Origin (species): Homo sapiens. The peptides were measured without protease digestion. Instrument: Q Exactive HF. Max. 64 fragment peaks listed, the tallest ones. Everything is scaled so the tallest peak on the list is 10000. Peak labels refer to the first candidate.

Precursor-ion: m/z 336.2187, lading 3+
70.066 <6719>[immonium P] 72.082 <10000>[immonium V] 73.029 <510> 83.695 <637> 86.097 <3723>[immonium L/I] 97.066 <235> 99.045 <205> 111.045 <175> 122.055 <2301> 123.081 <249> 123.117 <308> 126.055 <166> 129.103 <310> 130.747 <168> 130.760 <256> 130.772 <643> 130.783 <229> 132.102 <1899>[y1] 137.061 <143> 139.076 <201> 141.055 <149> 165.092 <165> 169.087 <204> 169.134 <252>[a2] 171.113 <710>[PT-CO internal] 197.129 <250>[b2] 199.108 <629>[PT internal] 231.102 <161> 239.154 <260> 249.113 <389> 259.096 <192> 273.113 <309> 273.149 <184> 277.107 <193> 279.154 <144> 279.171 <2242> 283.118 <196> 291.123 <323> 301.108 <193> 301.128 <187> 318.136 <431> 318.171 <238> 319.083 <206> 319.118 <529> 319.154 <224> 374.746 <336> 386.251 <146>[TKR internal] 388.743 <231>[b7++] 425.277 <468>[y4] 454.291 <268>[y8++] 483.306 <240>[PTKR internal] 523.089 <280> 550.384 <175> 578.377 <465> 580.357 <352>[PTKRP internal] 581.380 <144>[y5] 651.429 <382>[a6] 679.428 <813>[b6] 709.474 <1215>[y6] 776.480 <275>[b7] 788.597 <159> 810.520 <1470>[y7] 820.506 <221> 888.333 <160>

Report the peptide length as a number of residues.
9 residues.

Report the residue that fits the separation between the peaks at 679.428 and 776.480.
The separation is 97.052, consistent with proline (P) at residue mass 97.053.

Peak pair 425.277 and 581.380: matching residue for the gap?
A gap of 156.103 fits arginine (R), residue mass 156.101.

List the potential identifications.
VPTKRPPVL
Posterior probability: 99%

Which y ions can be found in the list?
y1, y4, y5, y6, y7 and y8.